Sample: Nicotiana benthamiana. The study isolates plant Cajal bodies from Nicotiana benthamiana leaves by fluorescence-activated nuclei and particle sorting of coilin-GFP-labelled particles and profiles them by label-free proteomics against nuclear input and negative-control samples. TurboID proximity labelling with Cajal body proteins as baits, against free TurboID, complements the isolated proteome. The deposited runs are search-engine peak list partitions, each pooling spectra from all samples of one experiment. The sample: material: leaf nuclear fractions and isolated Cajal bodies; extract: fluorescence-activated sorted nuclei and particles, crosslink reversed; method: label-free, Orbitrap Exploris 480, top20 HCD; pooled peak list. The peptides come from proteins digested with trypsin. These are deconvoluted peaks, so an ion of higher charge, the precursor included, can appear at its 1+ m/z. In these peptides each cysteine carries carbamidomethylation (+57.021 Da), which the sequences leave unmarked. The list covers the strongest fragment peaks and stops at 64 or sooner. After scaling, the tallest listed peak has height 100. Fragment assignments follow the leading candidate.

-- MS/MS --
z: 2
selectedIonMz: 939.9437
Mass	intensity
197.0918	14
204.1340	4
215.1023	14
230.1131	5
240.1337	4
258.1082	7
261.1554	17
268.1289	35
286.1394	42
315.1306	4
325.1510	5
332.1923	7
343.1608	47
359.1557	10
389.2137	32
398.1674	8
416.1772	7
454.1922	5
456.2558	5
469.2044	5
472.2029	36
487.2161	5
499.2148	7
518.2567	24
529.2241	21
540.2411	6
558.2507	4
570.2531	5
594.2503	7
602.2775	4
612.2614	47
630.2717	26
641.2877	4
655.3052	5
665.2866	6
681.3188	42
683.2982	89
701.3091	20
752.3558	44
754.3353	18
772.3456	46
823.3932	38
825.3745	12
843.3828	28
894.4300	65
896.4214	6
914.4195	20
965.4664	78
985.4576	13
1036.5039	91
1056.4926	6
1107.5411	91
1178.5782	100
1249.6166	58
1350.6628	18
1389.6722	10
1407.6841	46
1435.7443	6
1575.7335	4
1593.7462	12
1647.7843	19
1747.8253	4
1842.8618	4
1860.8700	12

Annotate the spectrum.
204.1340 y2 +GK, 261.1554 y3 +G, 332.1923 y4 +A, 389.2137 y5 +G, 518.2567 y6 +E, 681.3188 y7 +Y, 752.3558 y8 +A, 823.3932 y9 +A, 894.4300 y10 +A, 965.4664 y11 +A, 1036.5039 y12 +A, 1107.5411 y13 +A, 1178.5782 y14 +A, 1249.6166 y15 +A, 1350.6628 y16 +T, 1407.6841 y17 +G, 1593.7462 y19 +GE, 215.1023 b2 +[Acetyl]-AT, 286.1394 b3 +A, 343.1608 b4 +G, 472.2029 b5 +E, 529.2241 b6 +G, 630.2717 b7 +T, 701.3091 b8 +A, 772.3456 b9 +A, 843.3828 b10 +A, 914.4195 b11 +A, 985.4576 b12 +A, 1056.4926 b13 +A, 1389.6722 y17-H2O, 1575.7335 y19-H2O, 1747.8253 y21-H2O, 197.0918 b2-H2O, 268.1289 b3-H2O, 325.1510 b4-H2O, 454.1922 b5-H2O, 612.2614 b7-H2O, 683.2982 b8-H2O, 754.3353 b9-H2O, 825.3745 b10-H2O, 602.2775 a7, 230.1131 int(TAG), 258.1082 int(AGE), 315.1306 int(AGEG), 359.1557 int(TAGE)

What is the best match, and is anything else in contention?
[Acetyl]-ATAGEGTAAAAAAAAYEGAGGK, 99%

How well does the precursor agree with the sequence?
-1.4 ppm, based on a calculated m/z of 939.9450.

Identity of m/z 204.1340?
The peak at m/z 204.1340 is y2: the last 2 residues (GK), charge 1+.

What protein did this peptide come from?
Nuclear pore complex protein Nup136a (NbNup136a, W6JLE5), residues 2 to 23.